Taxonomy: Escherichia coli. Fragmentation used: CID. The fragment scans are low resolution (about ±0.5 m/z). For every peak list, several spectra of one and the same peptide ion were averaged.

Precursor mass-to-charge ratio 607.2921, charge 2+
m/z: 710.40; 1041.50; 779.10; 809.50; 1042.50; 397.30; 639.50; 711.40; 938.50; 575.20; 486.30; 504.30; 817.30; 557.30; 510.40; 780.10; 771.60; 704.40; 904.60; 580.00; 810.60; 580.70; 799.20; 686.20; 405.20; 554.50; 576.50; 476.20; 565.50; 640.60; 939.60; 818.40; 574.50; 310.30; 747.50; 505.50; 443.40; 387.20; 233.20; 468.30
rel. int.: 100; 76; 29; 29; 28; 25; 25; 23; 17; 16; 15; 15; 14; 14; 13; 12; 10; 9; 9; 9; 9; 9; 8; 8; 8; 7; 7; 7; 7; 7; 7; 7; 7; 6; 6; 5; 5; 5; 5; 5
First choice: TACEVAEISYK (prob. 99%)
PTMs: none | Organism: Escherichia coli
Annotated peaks: 310.30 = y2, 397.30 = y3, 510.40 = y4, 639.50 = y5, 710.40 = y6, 809.50 = y7, 938.50 = y8, 1041.50 = y9, 405.20 = b4, 504.30 = b5, 575.20 = b6, 704.40 = b7, 817.30 = b8, 904.60 = b9, 387.20 = b4-H2O, 486.30 = b5-H2O, 557.30 = b6-H2O, 686.20 = b7-H2O, 476.20 = a5, 640.60 = y5 M+1, 711.40 = y6 M+1, 810.60 = y7 M+1, 818.40 = b8 M+1, 939.60 = y8 M+1, 1042.50 = y9 M+1